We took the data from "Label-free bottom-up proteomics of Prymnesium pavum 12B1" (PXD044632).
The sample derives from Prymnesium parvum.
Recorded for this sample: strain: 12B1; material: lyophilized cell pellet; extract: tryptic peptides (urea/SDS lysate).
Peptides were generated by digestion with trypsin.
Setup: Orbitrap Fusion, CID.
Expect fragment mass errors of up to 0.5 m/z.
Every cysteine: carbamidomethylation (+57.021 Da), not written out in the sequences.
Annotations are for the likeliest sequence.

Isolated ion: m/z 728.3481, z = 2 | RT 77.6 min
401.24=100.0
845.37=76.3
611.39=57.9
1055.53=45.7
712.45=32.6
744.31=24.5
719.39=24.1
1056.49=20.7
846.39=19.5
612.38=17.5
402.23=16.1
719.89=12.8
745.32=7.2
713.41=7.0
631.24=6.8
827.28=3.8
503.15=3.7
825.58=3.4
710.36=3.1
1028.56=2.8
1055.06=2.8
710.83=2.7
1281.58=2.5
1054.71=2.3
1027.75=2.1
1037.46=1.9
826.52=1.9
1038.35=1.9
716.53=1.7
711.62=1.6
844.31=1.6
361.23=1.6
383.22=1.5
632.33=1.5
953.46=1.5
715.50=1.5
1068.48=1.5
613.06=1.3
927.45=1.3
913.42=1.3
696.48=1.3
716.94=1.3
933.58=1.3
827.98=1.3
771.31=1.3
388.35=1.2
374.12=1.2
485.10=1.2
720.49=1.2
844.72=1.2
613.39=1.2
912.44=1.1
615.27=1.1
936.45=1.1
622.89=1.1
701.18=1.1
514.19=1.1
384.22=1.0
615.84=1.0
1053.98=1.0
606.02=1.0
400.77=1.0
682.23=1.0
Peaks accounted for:
- 401.24: y3 +PER
- 611.39: y5 +PI
- 712.45: y6 +T
- 825.58: y7 +L
- 503.15: b4
- 631.24: b5 +Q
- 744.31: b6 +L
- 845.37: b7 +T
- 1055.53: b9 +PI
- 1281.58: b11 +PE
- 827.28: b7-18
- 719.39: prec-18(2+)
- 402.23: y3 13C
- 612.38: y5 13C
- 632.33: b5 13C
- 713.41: y6 13C
- 745.32: b6 13C
- 826.52: y7 13C
- 846.39: b7 13C
- 1056.49: b9 13C
Candidate: (+42.01)-SEEDQLTPIPER
Assignment confidence: 99%
Other candidates: n/a
PTMs: acetylation on the N-terminus; Chemical formula: C61H98N16O25; Precursor mass error: -5.0 ppm; Share of listed intensity explained: 86%; Taxon: Prymnesium parvum; Stretches of unproven order: S1-D4, P8-I9, P10-E11